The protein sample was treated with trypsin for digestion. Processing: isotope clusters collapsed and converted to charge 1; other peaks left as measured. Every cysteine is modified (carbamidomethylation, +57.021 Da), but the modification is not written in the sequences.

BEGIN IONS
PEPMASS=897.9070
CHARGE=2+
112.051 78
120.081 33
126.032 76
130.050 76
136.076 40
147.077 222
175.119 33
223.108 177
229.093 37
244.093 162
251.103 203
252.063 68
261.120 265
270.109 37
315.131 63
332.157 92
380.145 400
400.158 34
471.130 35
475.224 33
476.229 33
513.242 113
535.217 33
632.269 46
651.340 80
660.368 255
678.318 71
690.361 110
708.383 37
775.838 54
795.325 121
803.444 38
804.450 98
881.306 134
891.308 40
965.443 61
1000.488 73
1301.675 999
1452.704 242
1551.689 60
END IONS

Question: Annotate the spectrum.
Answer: y1-NH3 (130.050), Imm-Y (136.076), y1 (147.077), b2 (229.093), y2-NH3 (244.093), y2 (261.120), y3-NH3 (315.131), y3 (332.157), b4 (400.158), b5 (513.242), y7 (632.269), y8 (795.325), b9 (1000.488)

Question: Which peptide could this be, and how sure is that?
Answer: NNGNICLTLYGDGAANQ
ID confidence: near certain, 99%
Close rivals: none

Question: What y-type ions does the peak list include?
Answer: y1, y2, y3, y7 and y8.

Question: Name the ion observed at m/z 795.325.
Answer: The peak at m/z 795.325 is the ion y8, which here means the last 8 residues (YGDGAANQ), charge 1+.

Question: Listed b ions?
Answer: b2, b4, b5 and b9.

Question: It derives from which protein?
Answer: Pyruvate dehydrogenase E1 component subunit alpha (A0A913XX10), residues 187 to 203.